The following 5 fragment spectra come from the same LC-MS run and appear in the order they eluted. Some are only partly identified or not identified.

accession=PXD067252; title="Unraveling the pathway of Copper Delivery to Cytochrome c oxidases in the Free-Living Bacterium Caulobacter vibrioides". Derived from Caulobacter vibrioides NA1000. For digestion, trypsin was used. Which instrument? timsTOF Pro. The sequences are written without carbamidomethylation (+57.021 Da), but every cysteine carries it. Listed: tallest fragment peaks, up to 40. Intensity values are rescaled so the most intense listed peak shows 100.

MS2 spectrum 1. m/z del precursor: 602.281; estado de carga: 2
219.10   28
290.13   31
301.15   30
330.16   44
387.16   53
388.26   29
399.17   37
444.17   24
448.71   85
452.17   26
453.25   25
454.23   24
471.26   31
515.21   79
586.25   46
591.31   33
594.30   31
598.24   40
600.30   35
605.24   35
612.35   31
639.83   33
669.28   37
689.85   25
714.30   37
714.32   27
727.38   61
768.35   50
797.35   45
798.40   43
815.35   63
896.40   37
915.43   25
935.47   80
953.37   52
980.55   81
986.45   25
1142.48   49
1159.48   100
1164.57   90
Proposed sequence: AQDEAAQTVAAE, firm
Source protein: 4-hydroxy-3-methylbut-2-en-1-yl diphosphate synthase (flavodoxin) (ispG, Q9A9W0)
Identified fragments:
290.13: y3
301.15: AQT internal
444.17: b4
515.21: b5
586.25: b6
600.30: y6-H2O
714.30: b7
815.35: b8
896.40: b9-H2O
986.45: y10-H2O
Probable co-eluting peptide: KAIDTITAGHADSHQLK (3+, m/z 602.66): y5 612.35, y6 727.38, y7 798.40, y11 1164.57

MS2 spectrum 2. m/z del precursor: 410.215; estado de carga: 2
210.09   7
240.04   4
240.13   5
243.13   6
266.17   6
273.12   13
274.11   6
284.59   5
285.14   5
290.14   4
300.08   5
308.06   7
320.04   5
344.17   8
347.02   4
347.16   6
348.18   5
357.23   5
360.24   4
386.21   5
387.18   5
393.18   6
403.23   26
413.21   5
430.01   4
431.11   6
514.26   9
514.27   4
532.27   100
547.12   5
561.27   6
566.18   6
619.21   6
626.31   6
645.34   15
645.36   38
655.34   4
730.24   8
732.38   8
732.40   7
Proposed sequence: SSLEIDR, firm
Source protein: DNA mismatch repair protein MutS (mutS, Q9AC54)
Identified fragments:
243.13: LE internal
273.12: y2-NH3
290.14: y2
386.21: y3-NH3
403.23: y3
514.26: y4-H2O
532.27: y4
645.36: y5
732.40: y6

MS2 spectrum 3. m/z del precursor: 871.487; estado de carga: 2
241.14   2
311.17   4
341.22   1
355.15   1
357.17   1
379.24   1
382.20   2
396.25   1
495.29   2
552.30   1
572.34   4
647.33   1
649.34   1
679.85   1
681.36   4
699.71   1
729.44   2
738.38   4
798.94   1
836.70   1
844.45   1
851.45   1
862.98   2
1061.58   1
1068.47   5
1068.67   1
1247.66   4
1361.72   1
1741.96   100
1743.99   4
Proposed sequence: APAAALGEGLYRPGSLAK, good
Source protein: Potassium binding protein Kbp (CCNA_02779, A0A0H3C9Z0)
Identified fragments:
311.17: b4
382.20: b5
495.29: b6
552.30: b7
572.34: y6
681.36: b8
738.38: b9
851.45: b10
862.98: prec-NH3++
1247.66: y12

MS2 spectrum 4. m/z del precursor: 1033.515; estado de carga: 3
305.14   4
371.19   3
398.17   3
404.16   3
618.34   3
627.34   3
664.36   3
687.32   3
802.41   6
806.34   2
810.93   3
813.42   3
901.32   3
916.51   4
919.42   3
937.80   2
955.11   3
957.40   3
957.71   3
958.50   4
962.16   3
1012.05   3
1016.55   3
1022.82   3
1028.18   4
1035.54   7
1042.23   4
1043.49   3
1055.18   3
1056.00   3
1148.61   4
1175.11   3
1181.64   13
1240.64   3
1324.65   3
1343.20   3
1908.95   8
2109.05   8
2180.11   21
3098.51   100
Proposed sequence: TDAQGFDALASLSSNPEAAAPAEPKIDAQGR, tentative
Identified fragments:
398.17: b4-H2O
802.41: y16-NH3++
806.34: b8
810.93: y16++
919.42: b9
1181.64: y11
1908.95: y19
2109.05: y21
2180.11: y22
3098.51: prec

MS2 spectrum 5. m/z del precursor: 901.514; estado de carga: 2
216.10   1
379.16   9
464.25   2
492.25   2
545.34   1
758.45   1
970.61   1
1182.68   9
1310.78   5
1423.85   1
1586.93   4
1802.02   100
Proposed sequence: SQYIKPDLVNVVTLGR, good
Source protein: Glycosyltransferase (CCNA_00466, A0A0H3C5G9)
Identified fragments:
216.10: b2
379.16: b3
464.25: b8-H2O++
492.25: b4
545.34: y5
758.45: y7
970.61: y9
1182.68: y11
1310.78: y12
1423.85: y13
1586.93: y14
1802.02: prec